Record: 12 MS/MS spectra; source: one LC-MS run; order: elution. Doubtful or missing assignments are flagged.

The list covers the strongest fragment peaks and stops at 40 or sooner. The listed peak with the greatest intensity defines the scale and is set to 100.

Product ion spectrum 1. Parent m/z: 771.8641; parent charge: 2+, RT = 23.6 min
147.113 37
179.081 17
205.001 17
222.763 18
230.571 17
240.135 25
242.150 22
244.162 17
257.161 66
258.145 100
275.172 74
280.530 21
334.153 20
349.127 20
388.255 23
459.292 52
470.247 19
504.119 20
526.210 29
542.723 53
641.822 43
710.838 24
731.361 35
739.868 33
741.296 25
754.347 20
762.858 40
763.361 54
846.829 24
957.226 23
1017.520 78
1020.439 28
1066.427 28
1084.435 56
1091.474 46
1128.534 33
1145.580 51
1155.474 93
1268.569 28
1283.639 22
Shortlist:
1. (ac)-M(ox)AHQSQDLDAIQK - 0.75
Measured neutral mass: 1541.714 Da
Assigned peaks:
| m/z | ion |
|---|---|
| 147.113 | y1 |
| 275.172 | y2 |
| 388.255 | y3 |
| 459.292 | y4 |
| 1017.520 | y9 |
| 1145.580 | y10 |
| 641.822 | y11++ |
| 526.210 | b4 |
| 741.296 | b6 |
| 1084.435 | b9 |
| 542.723 | b9++ |
| 1155.474 | b10 |
| 257.161 | y2-H2O |
| 258.145 | y2-NH3 |
| 334.153 | b3-CH4SO |
| 1020.439 | b9-CH4SO |
| 1066.427 | b9-H2O |
| 1091.474 | b10-CH4SO |
| 739.868 | p-CH4SO++ |
| 762.858 | p-H2O++ |
| 242.150 | internal-IQ |
| 763.361 | p-H2O++ iso1 |

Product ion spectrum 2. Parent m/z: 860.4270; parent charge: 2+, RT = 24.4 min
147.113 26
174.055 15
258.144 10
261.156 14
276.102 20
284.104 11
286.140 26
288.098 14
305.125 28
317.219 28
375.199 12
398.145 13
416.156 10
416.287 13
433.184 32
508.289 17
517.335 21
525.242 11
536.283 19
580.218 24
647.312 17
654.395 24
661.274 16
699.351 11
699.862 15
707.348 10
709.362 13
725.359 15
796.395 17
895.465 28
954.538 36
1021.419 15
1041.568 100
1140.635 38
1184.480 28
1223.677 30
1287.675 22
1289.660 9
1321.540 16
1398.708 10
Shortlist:
1. NW(kyn)QM(ox)VSGGSVHTVAVK - 0.90
Precursor error: -0.9 ppm
Intensity explained: 61%
Measured neutral mass: 1718.839 Da
Order not fixed by the main ion series: N1-W2, G7-V10, A14-V15
Assigned peaks:
| m/z | ion |
|---|---|
| 147.113 | y1 |
| 317.219 | y3 |
| 416.287 | y4 |
| 517.335 | y5 |
| 654.395 | y6 |
| 954.538 | y10 |
| 1041.568 | y11 |
| 1140.635 | y12 |
| 1287.675 | y13 |
| 305.125 | b2 |
| 433.184 | b3 |
| 580.218 | b4 |
| 1223.677 | y13-CH4SO |
| 1398.708 | y14-NH3 |
| 699.862 | y14-NH3++ |
| 288.098 | b2-NH3 |
| 416.156 | b3-NH3 |
| 661.274 | b5-H2O |
| 276.102 | internal-QM(ox) |

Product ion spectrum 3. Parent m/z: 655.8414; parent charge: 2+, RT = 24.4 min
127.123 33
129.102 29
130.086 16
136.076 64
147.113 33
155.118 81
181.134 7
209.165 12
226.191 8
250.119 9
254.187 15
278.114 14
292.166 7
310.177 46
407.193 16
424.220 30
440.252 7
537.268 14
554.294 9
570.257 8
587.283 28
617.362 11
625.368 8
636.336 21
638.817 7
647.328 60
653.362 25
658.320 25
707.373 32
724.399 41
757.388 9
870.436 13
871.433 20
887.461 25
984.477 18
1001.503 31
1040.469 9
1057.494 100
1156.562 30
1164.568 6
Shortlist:
1. (+26)-KVGENVAYNYK - 0.90
Precursor error: +1.2 ppm
Intensity explained: 96%
Measured neutral mass: 1309.668 Da
Order not fixed by the main ion series: G3-E4
Assigned peaks:
| m/z | ion |
|---|---|
| 147.113 | y1 |
| 310.177 | y2 |
| 424.220 | y3 |
| 587.283 | y4 |
| 658.320 | y5 |
| 757.388 | y6 |
| 871.433 | y7 |
| 1057.494 | y9 |
| 1156.562 | y10 |
| 155.118 | b1 |
| 254.187 | b2 |
| 440.252 | b4 |
| 554.294 | b5 |
| 653.362 | b6 |
| 724.399 | b7 |
| 887.461 | b8 |
| 1001.503 | b9 |
| 1164.568 | b10 |
| 129.102 | y1-H2O |
| 130.086 | y1-NH3 |
| 292.166 | y2-H2O |
| 407.193 | y3-NH3 |
| 570.257 | y4-NH3 |
| 1040.469 | y9-NH3 |
| 537.268 | b5-NH3 |
| 636.336 | b6-NH3 |
| 707.373 | b7-NH3 |
| 870.436 | b8-NH3 |
| 984.477 | b9-NH3 |
| 127.123 | a1 |
| 226.191 | a2 |
| 625.368 | a6 |
| 647.328 | p-NH3++ |
| 250.119 | internal-YN-CO |
| 278.114 | internal-YN |
| 136.076 | Y immonium |

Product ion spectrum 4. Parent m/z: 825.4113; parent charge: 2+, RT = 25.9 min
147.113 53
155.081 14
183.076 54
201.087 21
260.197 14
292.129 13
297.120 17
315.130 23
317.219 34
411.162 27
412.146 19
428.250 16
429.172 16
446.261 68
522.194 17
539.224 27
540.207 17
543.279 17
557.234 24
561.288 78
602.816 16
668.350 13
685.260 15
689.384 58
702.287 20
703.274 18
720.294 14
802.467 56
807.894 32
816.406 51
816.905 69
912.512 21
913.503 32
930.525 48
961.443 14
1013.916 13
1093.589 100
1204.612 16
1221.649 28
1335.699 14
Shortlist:
1. (ac)-TGNNQYQLKDEGIK - 0.75
Measured neutral mass: 1648.808 Da
Assigned peaks:
| m/z | ion |
|---|---|
| 147.113 | y1 |
| 260.197 | y2 |
| 317.219 | y3 |
| 446.261 | y4 |
| 561.288 | y5 |
| 689.384 | y6 |
| 802.467 | y7 |
| 930.525 | y8 |
| 1093.589 | y9 |
| 1221.649 | y10 |
| 1335.699 | y11 |
| 668.350 | y11++ |
| 201.087 | b2 |
| 315.130 | b3 |
| 429.172 | b4 |
| 557.234 | b5 |
| 720.294 | b6 |
| 961.443 | b8 |
| 428.250 | y4-H2O |
| 543.279 | y5-H2O |
| 912.512 | y8-H2O |
| 913.503 | y8-NH3 |
| 1204.612 | y10-NH3 |
| 602.816 | y10-NH3++ |
| 183.076 | b2-H2O |
| 297.120 | b3-H2O |
| 411.162 | b4-H2O |
| 412.146 | b4-NH3 |
| 539.224 | b5-H2O |
| 540.207 | b5-NH3 |
| 702.287 | b6-H2O |
| 703.274 | b6-NH3 |
| 816.406 | p-H2O++ |
| 816.905 | p-NH3++ |
| 292.129 | internal-QY |

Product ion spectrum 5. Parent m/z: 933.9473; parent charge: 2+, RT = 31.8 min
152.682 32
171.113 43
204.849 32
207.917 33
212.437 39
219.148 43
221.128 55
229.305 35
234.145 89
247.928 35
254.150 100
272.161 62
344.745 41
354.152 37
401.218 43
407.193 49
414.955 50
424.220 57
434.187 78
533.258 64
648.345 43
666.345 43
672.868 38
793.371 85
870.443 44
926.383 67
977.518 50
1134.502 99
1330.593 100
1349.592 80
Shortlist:
1. AVTFVTNHDTDEIW(kyn)SK - 0.90
Precursor error: +0.3 ppm
Intensity explained: 51%
Measured neutral mass: 1865.880 Da
Order not fixed by the main ion series: A1-V2, F4-V5, T6-N7, D9-D11, S15-K16
Assigned peaks:
| m/z | ion |
|---|---|
| 234.145 | y2 |
| 424.220 | y3 |
| 666.345 | y5 |
| 1134.502 | y9 |
| 1349.592 | y11 |
| 171.113 | b2 |
| 272.161 | b3 |
| 870.443 | b8 |
| 1330.593 | b12 |
| 407.193 | y3-NH3 |
| 648.345 | y5-H2O |
| 254.150 | b3-H2O |
| 401.218 | b4-H2O |

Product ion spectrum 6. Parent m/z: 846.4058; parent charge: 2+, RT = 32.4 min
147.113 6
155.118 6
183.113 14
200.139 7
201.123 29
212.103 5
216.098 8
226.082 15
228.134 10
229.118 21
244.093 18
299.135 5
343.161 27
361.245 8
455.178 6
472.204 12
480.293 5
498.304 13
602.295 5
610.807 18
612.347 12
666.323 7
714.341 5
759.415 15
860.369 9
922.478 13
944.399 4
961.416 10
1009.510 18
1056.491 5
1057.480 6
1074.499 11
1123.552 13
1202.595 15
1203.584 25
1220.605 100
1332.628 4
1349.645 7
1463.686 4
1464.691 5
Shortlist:
1. N(deam)LNEPNSYFNHTLK - 0.85
2. NLN(deam)EPNSYFNHTLK - 0.10
The site of the modification is ambiguous.
Precursor error: +1.2 ppm
Intensity explained: 87%
Measured neutral mass: 1690.797 Da
Order not fixed by the main ion series: N1-L2, T12-L13
Assigned peaks (best match):
| m/z | ion |
|---|---|
| 147.113 | y1 |
| 361.245 | y3 |
| 498.304 | y4 |
| 612.347 | y5 |
| 759.415 | y6 |
| 922.478 | y7 |
| 1009.510 | y8 |
| 1123.552 | y9 |
| 1220.605 | y10 |
| 610.807 | y10++ |
| 1349.645 | y11 |
| 1463.686 | y12 |
| 229.118 | b2 |
| 343.161 | b3 |
| 472.204 | b4 |
| 480.293 | y4-H2O |
| 1202.595 | y10-H2O |
| 1203.584 | y10-NH3 |
| 602.295 | y10-NH3++ |
| 1332.628 | y11-NH3 |
| 666.323 | y11-H2O++ |
| 455.178 | b4-NH3 |
| 201.123 | a2 |
| 200.139 | internal-LN-CO |
| 212.103 | internal-PN |
| 216.098 | internal-NE-CO |
| 226.082 | internal-NE-H2O |
| 228.134 | internal-LN |
| 244.093 | internal-NE |
| 299.135 | internal-PNS |
| 1464.691 | y12 iso1 |

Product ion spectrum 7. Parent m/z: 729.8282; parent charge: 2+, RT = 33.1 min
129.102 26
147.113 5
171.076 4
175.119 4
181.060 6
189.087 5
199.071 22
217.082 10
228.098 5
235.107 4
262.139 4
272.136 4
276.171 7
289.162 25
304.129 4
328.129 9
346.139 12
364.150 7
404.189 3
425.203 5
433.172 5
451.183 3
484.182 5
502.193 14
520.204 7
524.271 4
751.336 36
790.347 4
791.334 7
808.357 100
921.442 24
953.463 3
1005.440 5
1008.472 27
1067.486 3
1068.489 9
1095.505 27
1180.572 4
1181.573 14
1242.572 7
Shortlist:
1. (ac)-SSFSSIGPSYDNR - 0.85
Precursor error: -0.3 ppm
Intensity explained: 72%
Measured neutral mass: 1457.642 Da
Order not fixed by the main ion series: S1-S2, P8-Y10
Assigned peaks:
| m/z | ion |
|---|---|
| 175.119 | y1 |
| 289.162 | y2 |
| 404.189 | y3 |
| 751.336 | y6 |
| 808.357 | y7 |
| 921.442 | y8 |
| 1008.472 | y9 |
| 1095.505 | y10 |
| 1242.572 | y11 |
| 217.082 | b2 |
| 364.150 | b3 |
| 451.183 | b4 |
| 272.136 | y2-NH3 |
| 790.347 | y7-H2O |
| 791.334 | y7-NH3 |
| 199.071 | b2-H2O |
| 346.139 | b3-H2O |
| 433.172 | b4-H2O |
| 520.204 | b5-H2O |
| 189.087 | a2 |
| 235.107 | internal-SF |

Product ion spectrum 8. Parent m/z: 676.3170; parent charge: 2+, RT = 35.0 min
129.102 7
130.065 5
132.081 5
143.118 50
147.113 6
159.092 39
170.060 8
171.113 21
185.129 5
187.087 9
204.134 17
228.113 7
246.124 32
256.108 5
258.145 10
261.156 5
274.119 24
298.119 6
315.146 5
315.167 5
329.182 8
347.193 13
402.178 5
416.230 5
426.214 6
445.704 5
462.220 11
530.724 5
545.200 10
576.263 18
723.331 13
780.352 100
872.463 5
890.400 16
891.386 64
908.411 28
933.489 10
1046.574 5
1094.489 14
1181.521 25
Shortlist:
1. GISWQGFNDE(me)GK - 0.90
Precursor error: -0.7 ppm
Intensity explained: 82%
Measured neutral mass: 1350.619 Da
Order not fixed by the main ion series: G1-I2
Assigned peaks:
| m/z | ion |
|---|---|
| 147.113 | y1 |
| 204.134 | y2 |
| 347.193 | y3 |
| 462.220 | y4 |
| 576.263 | y5 |
| 723.331 | y6 |
| 780.352 | y7 |
| 908.411 | y8 |
| 1094.489 | y9 |
| 1181.521 | y10 |
| 171.113 | b2 |
| 258.145 | b3 |
| 129.102 | y1-H2O |
| 329.182 | y3-H2O |
| 891.386 | y8-NH3 |
| 445.704 | y8-H2O++ |
| 426.214 | b4-H2O |
| 143.118 | a2 |
| 246.124 | internal-SW-CO |
| 256.108 | internal-SW-H2O |
| 274.119 | internal-SW |
| 315.146 | internal-WQ |
| 402.178 | internal-SWQ |
| 159.092 | W immonium |

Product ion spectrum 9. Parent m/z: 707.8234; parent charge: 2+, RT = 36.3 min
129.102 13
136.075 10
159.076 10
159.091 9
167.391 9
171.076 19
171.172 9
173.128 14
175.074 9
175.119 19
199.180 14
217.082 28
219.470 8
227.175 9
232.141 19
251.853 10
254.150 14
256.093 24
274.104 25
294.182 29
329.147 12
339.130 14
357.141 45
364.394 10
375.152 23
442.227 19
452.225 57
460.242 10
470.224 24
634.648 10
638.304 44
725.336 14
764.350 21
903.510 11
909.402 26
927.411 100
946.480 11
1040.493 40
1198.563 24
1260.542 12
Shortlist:
1. TDGTLW(diox)AWGYGR - 0.85
Precursor error: +0.6 ppm
Intensity explained: 60%
Measured neutral mass: 1413.632 Da
Order not fixed by the main ion series: T1-D2, W6-A7, G9-Y10
Assigned peaks:
| m/z | ion |
|---|---|
| 175.119 | y1 |
| 232.141 | y2 |
| 452.225 | y4 |
| 638.304 | y5 |
| 927.411 | y7 |
| 1040.493 | y8 |
| 1198.563 | y10 |
| 217.082 | b2 |
| 274.104 | b3 |
| 375.152 | b4 |
| 256.093 | b3-H2O |
| 357.141 | b4-H2O |
| 470.224 | b5-H2O |
| 159.076 | internal-GT |
| 136.075 | Y immonium |
| 159.091 | W immonium |

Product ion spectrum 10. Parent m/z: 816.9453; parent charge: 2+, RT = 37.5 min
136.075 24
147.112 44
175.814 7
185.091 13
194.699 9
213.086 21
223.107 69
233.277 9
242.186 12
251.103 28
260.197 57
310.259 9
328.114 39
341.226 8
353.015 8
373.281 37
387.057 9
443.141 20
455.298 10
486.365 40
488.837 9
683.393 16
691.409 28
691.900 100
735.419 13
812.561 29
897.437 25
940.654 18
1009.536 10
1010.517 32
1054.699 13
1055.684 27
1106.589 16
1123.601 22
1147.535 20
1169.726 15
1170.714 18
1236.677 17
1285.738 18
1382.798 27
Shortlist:
1. YSPDDN(deam)KNLVLLLK - 0.95
Precursor error: -0.6 ppm
Intensity explained: 74%
Measured neutral mass: 1631.876 Da
Order not fixed by the main ion series: N8-V10
Assigned peaks:
| m/z | ion |
|---|---|
| 147.112 | y1 |
| 260.197 | y2 |
| 373.281 | y3 |
| 486.365 | y4 |
| 812.561 | y7 |
| 940.654 | y8 |
| 1055.684 | y9 |
| 1170.714 | y10 |
| 1285.738 | y11 |
| 1382.798 | y12 |
| 691.900 | y12++ |
| 735.419 | y13++ |
| 251.103 | b2 |
| 1147.535 | b10 |
| 242.186 | y2-H2O |
| 683.393 | y12-NH3++ |
| 223.107 | a2 |
| 185.091 | internal-SP |
| 213.086 | internal-PD |
| 328.114 | internal-PDD |
| 443.141 | internal-PDDN(deam) |
| 455.298 | internal-KNLV |
| 136.075 | Y immonium |

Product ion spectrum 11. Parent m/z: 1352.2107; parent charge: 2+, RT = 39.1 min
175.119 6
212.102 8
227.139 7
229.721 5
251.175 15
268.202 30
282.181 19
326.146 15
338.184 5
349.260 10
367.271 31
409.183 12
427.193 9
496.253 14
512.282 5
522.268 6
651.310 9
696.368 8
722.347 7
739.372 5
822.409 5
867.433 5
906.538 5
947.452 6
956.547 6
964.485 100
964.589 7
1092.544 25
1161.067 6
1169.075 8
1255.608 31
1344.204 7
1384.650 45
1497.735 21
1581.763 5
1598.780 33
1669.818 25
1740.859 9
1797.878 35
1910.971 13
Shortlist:
1. (+26)-IKVPNNTLGAATIEYQPGNSIGTYR - 0.80
Measured neutral mass: 2702.407 Da
Assigned peaks:
| m/z | ion |
|---|---|
| 175.119 | y1 |
| 338.184 | y2 |
| 496.253 | y4 |
| 696.368 | y6 |
| 867.433 | y8 |
| 964.485 | y9 |
| 1092.544 | y10 |
| 1255.608 | y11 |
| 1384.650 | y12 |
| 1497.735 | y13 |
| 1598.780 | y14 |
| 1669.818 | y15 |
| 1740.859 | y16 |
| 1797.878 | y17 |
| 1910.971 | y18 |
| 1169.075 | y22++ |
| 268.202 | b2 |
| 367.271 | b3 |
| 906.538 | b8 |
| 947.452 | y9-NH3 |
| 1581.763 | y14-NH3 |
| 251.175 | b2-NH3 |
| 349.260 | b3-H2O |
| 212.102 | internal-PN |
| 326.146 | internal-PNN |
| 427.193 | internal-PNNT |

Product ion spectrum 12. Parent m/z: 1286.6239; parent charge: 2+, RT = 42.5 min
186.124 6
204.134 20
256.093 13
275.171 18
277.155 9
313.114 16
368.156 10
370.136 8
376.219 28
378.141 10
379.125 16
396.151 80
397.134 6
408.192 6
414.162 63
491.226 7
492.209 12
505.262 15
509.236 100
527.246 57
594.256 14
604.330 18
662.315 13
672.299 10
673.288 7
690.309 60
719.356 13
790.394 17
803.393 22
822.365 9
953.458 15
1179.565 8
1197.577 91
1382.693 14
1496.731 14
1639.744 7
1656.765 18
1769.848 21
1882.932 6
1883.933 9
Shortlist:
1. (+26)-DNGTLYILC(cam)NGKPFYADVETAGK - 0.90
Precursor error: +0.7 ppm
Intensity explained: 92%
Measured neutral mass: 2571.233 Da
Order not fixed by the main ion series: D1-N2, G11-K12, P13-F14, G22-K23
Assigned peaks:
| m/z | ion |
|---|---|
| 204.134 | y2 |
| 275.171 | y3 |
| 376.219 | y4 |
| 505.262 | y5 |
| 604.330 | y6 |
| 719.356 | y7 |
| 790.394 | y8 |
| 953.458 | y9 |
| 1197.577 | y11 |
| 1382.693 | y13 |
| 1496.731 | y14 |
| 1656.765 | y15 |
| 1769.848 | y16 |
| 1882.932 | y17 |
| 256.093 | b2 |
| 313.114 | b3 |
| 414.162 | b4 |
| 527.246 | b5 |
| 690.309 | b6 |
| 803.393 | b7 |
| 186.124 | y2-H2O |
| 1179.565 | y11-H2O |
| 1639.744 | y15-NH3 |
| 396.151 | b4-H2O |
| 397.134 | b4-NH3 |
| 509.236 | b5-H2O |
| 672.299 | b6-H2O |
| 673.288 | b6-NH3 |
| 662.315 | a6 |
| 277.155 | internal-LY |
| 408.192 | internal-PFY |
| 594.256 | internal-PFYAD |
| 1883.933 | y17 iso1 |

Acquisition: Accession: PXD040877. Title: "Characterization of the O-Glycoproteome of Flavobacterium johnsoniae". Sampled organism(s): Flavobacterium johnsoniae UW101. Conditions of this sample: strain: UW101; extract: SDS-PAGE gel bands, trypsin digest. The sample was digested using trypsin. Measurements were performed with Orbitrap Fusion Lumos as the instrument.